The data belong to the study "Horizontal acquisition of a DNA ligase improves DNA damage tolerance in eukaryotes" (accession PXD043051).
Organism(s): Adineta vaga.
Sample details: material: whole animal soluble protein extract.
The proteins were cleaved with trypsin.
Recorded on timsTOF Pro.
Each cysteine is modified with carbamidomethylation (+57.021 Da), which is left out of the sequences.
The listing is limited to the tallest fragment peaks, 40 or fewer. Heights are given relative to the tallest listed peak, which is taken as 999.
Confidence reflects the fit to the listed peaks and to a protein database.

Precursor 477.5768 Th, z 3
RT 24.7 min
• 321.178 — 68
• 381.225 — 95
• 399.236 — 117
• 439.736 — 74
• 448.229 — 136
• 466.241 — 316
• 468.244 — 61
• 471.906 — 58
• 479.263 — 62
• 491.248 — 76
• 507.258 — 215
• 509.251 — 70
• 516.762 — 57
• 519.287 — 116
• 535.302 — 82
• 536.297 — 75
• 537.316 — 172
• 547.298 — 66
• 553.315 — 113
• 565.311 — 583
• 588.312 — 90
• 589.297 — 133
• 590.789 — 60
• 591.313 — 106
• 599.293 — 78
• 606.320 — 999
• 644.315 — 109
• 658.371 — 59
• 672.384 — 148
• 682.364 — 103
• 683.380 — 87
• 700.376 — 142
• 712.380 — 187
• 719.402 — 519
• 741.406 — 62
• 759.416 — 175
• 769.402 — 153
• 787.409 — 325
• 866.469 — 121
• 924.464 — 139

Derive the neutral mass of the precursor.
The m/z less the proton mass (1.00728), all multiplied by 3, is 1429.709 Da.

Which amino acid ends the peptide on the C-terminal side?
It is lysine (K).

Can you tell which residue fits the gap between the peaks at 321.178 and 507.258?
The match is tryptophan (W): gap 186.080, residue mass 186.079.

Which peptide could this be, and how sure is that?
ELRPGFSHWSSK, 99%

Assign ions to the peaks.
787.409	b7
507.258	y4
759.416	a7
769.402	b7-H2O
672.384	a6
700.376	b6
924.464	b8
399.236	b3
553.315	b5
644.315	y5
682.364	b6-H2O
381.225	b3-H2O
535.302	b5-H2O
599.293	b10++
321.178	y3
479.263	b4-NH3
590.789	b10-NH3++
471.906	prec-NH3+++

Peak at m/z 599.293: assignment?
The peak at m/z 599.293 comes from b10++, that is, the first 10 residues (ELRPGFSHWS), charge 2+.

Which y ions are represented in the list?
y3, y4 and y5.

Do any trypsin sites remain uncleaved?
None present.

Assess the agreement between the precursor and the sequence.
The calculated value is m/z 477.5774, and the resulting error is -1.2 ppm.